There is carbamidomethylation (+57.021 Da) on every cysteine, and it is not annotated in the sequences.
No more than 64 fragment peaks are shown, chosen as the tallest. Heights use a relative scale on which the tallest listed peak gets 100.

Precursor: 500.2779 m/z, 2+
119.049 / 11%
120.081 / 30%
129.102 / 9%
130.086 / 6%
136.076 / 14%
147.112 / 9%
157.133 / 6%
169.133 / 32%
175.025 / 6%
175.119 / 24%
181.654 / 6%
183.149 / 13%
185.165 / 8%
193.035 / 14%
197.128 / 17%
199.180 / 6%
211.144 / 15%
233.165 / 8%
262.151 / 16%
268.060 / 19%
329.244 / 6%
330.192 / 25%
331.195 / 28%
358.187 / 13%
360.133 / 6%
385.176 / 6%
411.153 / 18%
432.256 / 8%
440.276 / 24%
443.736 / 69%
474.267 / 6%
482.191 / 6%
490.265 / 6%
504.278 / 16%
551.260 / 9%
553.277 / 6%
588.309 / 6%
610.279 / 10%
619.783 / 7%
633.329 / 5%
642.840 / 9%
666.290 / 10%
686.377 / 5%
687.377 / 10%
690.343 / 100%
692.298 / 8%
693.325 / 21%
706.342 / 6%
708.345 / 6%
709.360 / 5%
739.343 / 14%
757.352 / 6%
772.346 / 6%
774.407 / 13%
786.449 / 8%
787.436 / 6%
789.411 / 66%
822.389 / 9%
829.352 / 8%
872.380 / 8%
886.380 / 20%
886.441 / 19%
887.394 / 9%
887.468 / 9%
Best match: LPVGELESR
Probability correct: 0.99
PTMs: none | Calculated monoisotopic mass: 998.5397 Da | Mass error: +1.6 ppm | Cleavages seen: 6 of 8 | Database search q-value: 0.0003 | Protein: Probable conserved exported protein (Rv0817c, I6WZH9) | Location: 113-121 | Organism: Mycobacterium tuberculosis
Peaks accounted for: 175.119 -> y1, 183.149 -> a2, 211.144 -> b2, 262.151 -> y2, 443.736 -> y8++, 504.278 -> y4, 690.343 -> y6, 789.411 -> y7

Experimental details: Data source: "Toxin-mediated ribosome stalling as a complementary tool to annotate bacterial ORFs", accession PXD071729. Source organism: Mycobacterium tuberculosis H37Rv. Proteolysis: trypsin. Instrument: Orbitrap Eclipse.